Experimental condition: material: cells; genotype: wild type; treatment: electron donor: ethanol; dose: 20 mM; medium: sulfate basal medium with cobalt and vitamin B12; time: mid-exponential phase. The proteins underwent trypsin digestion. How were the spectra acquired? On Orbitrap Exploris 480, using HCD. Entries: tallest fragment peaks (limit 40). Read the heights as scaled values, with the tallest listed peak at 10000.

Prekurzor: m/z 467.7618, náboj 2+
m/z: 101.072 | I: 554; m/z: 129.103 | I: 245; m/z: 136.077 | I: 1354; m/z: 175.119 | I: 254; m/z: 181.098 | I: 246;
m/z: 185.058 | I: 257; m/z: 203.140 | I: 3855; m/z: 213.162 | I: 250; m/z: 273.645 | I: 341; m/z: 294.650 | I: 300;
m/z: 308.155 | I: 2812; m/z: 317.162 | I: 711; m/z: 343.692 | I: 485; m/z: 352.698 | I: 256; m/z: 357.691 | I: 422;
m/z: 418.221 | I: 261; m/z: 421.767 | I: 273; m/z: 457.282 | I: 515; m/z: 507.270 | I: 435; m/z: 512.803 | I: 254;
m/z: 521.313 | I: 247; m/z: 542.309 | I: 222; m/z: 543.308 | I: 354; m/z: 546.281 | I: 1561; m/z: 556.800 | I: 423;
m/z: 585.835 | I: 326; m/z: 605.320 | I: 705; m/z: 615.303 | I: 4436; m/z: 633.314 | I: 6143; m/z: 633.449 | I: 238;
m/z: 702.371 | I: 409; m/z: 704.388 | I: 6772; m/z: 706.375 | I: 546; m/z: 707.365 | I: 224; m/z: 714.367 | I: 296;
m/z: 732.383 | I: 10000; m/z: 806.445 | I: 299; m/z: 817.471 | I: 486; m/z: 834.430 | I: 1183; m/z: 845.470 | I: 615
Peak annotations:
  203.140 y2
  418.221 b4
  546.281 b5
  273.645 b5 2+
  633.314 b6
  317.162 b6 2+
  732.383 b7
  845.470 b8
  615.303 b6-H2O
  308.155 b6-H2O 2+
  714.367 b7-H2O
  357.691 b7-H2O 2+
  605.320 a6
  704.388 a7
  817.471 a8
  213.162 internal-VL
  101.072 Imm-Q
Likeliest peptide: RFGGQSVLA [98%]
Formula: C41H67N13O12 | Theoretical neutral mass: 933.5032 Da | Precursor error: +6.2 ppm | Explained intensity: 81% | Backbone bonds with an ion: 5 of 8 | Order taken from the database: R1-G4